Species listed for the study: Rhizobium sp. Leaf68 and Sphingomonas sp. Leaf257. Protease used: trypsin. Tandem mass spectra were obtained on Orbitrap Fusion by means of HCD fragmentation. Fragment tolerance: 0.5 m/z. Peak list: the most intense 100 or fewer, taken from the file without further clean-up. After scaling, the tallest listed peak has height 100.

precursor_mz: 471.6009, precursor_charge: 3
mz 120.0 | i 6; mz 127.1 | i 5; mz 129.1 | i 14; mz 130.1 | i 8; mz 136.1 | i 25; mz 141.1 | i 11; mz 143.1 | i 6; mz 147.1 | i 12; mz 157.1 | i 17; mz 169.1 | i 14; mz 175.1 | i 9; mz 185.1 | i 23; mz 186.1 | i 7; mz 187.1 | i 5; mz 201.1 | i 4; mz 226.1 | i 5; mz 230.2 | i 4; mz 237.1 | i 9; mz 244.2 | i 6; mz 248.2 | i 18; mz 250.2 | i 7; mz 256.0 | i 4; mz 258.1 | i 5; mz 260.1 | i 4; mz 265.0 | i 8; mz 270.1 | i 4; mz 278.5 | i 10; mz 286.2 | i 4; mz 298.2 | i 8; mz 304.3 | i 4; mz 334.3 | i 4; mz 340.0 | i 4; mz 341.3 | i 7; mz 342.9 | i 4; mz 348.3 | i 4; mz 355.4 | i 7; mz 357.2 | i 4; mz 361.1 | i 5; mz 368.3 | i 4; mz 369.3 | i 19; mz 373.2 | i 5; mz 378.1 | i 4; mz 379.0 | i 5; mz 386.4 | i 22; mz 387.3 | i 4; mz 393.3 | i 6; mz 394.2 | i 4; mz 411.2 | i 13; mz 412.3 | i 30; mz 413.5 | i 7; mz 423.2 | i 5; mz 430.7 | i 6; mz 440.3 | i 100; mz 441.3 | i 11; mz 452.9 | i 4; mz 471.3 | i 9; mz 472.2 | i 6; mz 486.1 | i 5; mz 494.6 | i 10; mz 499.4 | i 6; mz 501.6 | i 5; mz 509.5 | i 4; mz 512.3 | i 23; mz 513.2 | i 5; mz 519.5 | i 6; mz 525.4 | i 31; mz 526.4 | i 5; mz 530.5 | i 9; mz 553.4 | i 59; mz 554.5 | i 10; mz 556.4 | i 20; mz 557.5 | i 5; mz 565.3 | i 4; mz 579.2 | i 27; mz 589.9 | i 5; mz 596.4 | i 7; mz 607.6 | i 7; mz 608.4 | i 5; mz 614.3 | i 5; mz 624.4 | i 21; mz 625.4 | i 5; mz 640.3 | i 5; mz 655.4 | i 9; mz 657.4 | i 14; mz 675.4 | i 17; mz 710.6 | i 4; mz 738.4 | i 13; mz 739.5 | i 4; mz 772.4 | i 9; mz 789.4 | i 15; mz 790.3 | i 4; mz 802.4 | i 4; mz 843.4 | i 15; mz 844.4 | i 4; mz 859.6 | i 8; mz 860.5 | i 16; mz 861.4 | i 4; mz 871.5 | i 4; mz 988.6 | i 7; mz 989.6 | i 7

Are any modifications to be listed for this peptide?
Modifications to report: none.

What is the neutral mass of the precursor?
Result 1411.781 Da; calc: (m/z − 1.00728) × 3.

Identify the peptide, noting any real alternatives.
1. RLVAIANYTYTK (prob. 0.99)

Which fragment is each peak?
129.1 [a1 or y1-H2O]; 136.1 [immonium Y]; 147.1 [y1]; 185.1 [b3^2+]; 230.2 [y2-H2O]; 248.2 [y2]; 270.1 [b2]; 341.3 [a3]; 369.3 [b3]; 386.4 [y6-H2O^2+]; 411.2 [y3]; 412.3 [a4]; 430.7 [y7^2+]; 440.3 [b4]; 441.3 [b4 isotope]; 512.3 [y4]; 513.2 [y4 isotope]; 525.4 [a5]; 553.4 [b5]; 554.5 [b5 isotope]; 624.4 [b6]; 625.4 [b6 isotope]; 657.4 [y5-H2O]; 675.4 [y5]; 738.4 [b7]; 739.5 [b7 isotope]; 772.4 [y6-NH3]; 789.4 [y6]; 790.3 [y6 isotope]; 843.4 [y7-NH3]; 844.4 [y7-NH3 isotope]; 860.5 [y7]; 861.4 [y7 isotope]

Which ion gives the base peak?
For m/z 440.3, the assignment is b4: the first 4 residues (RLVA), charge 1+.

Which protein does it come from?
TonB-dependent receptor (N4G62_07860, A0ABU5LPS2, Sphingomonas sanguinis), residues 770 to 781; the same sequence is also encoded elsewhere (other genes: 3).